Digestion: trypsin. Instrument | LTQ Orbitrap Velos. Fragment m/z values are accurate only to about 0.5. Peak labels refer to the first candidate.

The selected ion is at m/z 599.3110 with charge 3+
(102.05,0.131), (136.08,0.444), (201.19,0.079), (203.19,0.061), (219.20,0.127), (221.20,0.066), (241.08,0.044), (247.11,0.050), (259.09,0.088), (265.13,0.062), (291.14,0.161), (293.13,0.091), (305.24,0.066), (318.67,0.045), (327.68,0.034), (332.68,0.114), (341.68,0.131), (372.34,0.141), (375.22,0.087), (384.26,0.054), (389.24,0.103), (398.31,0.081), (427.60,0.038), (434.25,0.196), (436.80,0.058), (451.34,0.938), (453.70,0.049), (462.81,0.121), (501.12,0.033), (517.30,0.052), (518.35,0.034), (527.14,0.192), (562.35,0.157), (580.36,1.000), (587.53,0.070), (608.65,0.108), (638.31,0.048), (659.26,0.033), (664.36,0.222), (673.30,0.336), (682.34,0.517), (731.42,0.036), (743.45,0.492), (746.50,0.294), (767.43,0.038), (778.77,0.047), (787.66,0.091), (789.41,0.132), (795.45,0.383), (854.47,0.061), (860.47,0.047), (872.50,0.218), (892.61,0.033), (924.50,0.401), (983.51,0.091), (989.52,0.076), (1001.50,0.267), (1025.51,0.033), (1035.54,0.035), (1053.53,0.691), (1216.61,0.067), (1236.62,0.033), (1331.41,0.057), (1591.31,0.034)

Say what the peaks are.
y1 451.34 | y2 580.36 | y3 743.45 | y3(2+) 372.34 | y4 872.50 | y4(2+) 436.80 | y5 1001.50 | b1 434.25 | b3 682.34 | b3(2+) 341.68 | b4 795.45 | b4(2+) 398.31 | b5 924.50 | b5(2+) 462.81 | b6 1053.53 | b6(2+) 527.14 | b7 1216.61 | b8(2+) 673.30 | y2-H2O 562.35 | y4-H2O 854.47 | y5-H2O 983.51 | b4-H2O(2+) 389.24 | b5-H2O(2+) 453.70 | b6-H2O 1035.54 | b2(2+) or y2(2+) 291.14 | y7(2+) or b7(2+) 608.65 | b3-H2O or b8-H2O(2+) 664.36 | imm. Y 136.08

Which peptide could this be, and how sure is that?
[iTRAQ8plex]-EM[Oxidation]TLEEYEK[iTRAQ8plex] (confident, 98%)

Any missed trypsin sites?
No missed cleavages.

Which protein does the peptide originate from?
RGG repeats nuclear RNA binding protein B (RGGB_1, A0A438IF22), residues 241 to 249 (other genes whose proteins hold it: 1).